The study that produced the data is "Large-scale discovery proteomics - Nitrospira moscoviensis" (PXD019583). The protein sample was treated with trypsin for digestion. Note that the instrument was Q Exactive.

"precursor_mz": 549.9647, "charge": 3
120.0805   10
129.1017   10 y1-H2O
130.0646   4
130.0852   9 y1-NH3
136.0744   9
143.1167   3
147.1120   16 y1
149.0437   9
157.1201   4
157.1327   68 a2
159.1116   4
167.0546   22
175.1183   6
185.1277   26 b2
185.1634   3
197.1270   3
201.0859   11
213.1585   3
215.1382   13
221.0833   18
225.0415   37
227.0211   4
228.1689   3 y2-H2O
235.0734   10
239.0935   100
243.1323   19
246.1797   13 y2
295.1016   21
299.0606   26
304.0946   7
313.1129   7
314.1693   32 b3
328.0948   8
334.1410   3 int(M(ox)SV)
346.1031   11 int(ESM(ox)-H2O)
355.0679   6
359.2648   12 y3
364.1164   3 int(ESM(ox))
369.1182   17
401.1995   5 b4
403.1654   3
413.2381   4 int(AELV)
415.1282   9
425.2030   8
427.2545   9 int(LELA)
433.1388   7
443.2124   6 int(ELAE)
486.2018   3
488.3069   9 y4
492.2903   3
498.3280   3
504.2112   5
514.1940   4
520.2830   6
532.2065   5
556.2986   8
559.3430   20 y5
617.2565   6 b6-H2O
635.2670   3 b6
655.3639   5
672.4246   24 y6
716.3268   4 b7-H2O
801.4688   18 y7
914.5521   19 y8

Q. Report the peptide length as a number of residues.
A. Its length is 15 residues.

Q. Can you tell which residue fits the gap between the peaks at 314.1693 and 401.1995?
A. The gap amounts to 87.0302; the matching residue is serine (S) at residue mass 87.0320.

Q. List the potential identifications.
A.
  AIESM(ox)SVLELAELVK, secure

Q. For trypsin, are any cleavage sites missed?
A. There are none.

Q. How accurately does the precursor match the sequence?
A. From the calculated m/z, 549.9673, an error of -4.7 ppm follows.

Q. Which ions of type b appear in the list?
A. b2, b3, b4 and b6.